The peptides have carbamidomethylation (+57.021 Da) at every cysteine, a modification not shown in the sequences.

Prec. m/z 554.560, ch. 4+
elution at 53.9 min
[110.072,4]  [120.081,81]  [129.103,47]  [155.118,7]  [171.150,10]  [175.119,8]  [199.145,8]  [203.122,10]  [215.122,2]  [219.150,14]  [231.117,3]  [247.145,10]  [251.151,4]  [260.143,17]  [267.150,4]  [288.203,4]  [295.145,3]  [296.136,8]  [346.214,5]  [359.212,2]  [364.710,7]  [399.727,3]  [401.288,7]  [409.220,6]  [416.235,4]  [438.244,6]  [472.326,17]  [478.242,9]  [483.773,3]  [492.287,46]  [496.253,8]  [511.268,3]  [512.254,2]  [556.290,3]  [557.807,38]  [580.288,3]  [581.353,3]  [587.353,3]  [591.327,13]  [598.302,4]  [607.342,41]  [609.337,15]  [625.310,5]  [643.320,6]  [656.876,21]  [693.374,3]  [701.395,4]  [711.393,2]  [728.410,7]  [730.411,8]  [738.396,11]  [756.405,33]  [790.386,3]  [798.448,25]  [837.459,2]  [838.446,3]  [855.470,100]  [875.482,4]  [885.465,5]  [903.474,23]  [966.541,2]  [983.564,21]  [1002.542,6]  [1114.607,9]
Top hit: GTHLSLFFVVMKGPNDALLR
Reliability: 0.99
PTMs: none
Monoisotopic mass: 2214.1983 Da
Bonds covered: 17 of 19
Source protein: TNF receptor-associated factor 2 (TRAF2, Q12933)
Organism: Homo sapiens
Measured neutral mass: 2214.211 Da
Explained peaks: {"110.072": "imm H", "120.081": "imm F", "171.150": "int VV-CO", "175.119": "y1", "199.145": "int VV", "203.122": "int VM-CO", "219.150": "int FV-CO", "231.117": "int VM", "247.145": "int FV", "251.151": "int HL", "260.143": "int MK", "267.150": "int FF-CO", "288.203": "y2", "295.145": "int FF", "296.136": "b3", "346.214": "int FVV", "359.212": "int VMK", "399.727": "y7++", "401.288": "y3", "409.220": "b4", "416.235": "int VMKG", "472.326": "y4", "478.242": "b5-H2O", "483.773": "y9-NH3++", "492.287": "y9++", "496.253": "b5", "557.807": "y10++", "587.353": "y5", "591.327": "b6-H2O", "607.342": "y11++", "609.337": "b6", "656.876": "y12++", "701.395": "y6", "728.410": "a7", "730.411": "y13++", "738.396": "b7-H2O", "756.405": "b7", "798.448": "y7", "837.459": "y8-H2O", "838.446": "y8-NH3", "855.470": "y8", "875.482": "a8", "885.465": "b8-H2O", "903.474": "b8", "966.541": "y9-NH3", "983.564": "y9", "1002.542": "b9", "1114.607": "y10"}

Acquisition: In terms of species, the sample is from Homo sapiens. Proteolytic enzyme: trypsin. Fragmented by HCD.